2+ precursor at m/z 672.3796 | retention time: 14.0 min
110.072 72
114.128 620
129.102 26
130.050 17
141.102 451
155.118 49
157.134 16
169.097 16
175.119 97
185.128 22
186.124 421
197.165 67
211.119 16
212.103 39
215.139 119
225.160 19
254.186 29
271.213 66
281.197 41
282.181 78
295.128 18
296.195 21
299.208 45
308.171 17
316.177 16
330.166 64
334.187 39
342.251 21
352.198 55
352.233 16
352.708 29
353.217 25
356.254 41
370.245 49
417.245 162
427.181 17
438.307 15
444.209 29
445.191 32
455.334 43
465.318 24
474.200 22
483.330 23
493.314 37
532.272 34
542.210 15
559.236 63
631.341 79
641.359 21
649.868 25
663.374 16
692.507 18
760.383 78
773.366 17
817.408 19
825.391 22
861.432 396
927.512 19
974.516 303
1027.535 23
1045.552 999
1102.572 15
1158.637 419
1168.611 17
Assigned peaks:
175.119,y1 +R
417.245,y3 +LE
532.272,y4 +D
631.341,y5 +V
316.177,y5^2
760.383,y6 +E
861.432,y7 +T
974.516,y8 +I
1045.552,y9 +A
1158.637,y10 +L
299.208,b2 +K[Carbamidomethyl]L
370.245,b3 +A
483.330,b4 +I
927.512,b8
1027.535,y9-H2O
281.197,b2-H2O
282.181,b2-NH3
352.233,b3-H2O
353.217,b3-NH3
465.318,b4-H2O
271.213,a2
342.251,a3
455.334,a4
663.374,prec-H2O^2
157.134,LA-CO internal
185.128,LA internal
215.139,IT internal
330.166,TEV internal
445.191,TEVD internal
First choice: K[Carbamidomethyl]LAITEVDLER (0.55) or [Carbamidomethyl]-KLAITEVDLER (0.35)
Observed mass: 1342.745 Da

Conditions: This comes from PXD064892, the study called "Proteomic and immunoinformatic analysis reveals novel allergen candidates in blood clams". The proteins underwent trypsin digestion. The mass spectrometer used for acquisition was Orbitrap Exploris 240.